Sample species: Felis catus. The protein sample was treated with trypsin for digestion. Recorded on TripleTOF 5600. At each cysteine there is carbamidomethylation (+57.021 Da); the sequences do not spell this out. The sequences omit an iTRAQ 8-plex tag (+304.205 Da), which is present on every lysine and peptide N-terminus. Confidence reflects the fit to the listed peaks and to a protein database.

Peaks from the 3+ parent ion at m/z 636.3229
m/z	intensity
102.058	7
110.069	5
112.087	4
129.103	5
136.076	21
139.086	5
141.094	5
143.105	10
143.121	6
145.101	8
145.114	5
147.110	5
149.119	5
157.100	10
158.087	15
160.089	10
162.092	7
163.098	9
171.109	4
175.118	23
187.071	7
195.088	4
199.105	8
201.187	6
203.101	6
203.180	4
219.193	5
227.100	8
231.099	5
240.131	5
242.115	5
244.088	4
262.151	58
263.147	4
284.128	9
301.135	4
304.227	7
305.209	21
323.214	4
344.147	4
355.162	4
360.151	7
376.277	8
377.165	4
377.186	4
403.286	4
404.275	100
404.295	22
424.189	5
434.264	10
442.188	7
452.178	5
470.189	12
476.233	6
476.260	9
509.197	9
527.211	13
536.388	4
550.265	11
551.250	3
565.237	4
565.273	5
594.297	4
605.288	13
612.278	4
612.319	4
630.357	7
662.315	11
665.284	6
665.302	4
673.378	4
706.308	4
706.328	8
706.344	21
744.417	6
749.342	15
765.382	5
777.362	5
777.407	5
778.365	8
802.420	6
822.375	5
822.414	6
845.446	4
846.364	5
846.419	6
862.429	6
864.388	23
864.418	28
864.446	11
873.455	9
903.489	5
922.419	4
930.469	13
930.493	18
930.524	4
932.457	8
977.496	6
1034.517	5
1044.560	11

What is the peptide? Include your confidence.
VPEGGEGISATEVDSR (firm, 99%)

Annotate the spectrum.
  112.09 imm R-NH3
  175.12 y1+
  262.15 y2+
  344.15 internal-EVD
  360.15 y3-NH3+
  404.28 b1+
  424.19 y8-NH3++
  470.19 internal-PEGGE
  527.21 internal-PEGGEG
  605.29 y5+
  706.34 y6+
  744.42 b5+
  777.36 y7+
  864.42 y8+
  873.46 b6+
  930.49 b7+
  977.50 y9+
  1034.52 y10+

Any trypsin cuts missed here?
No missed sites.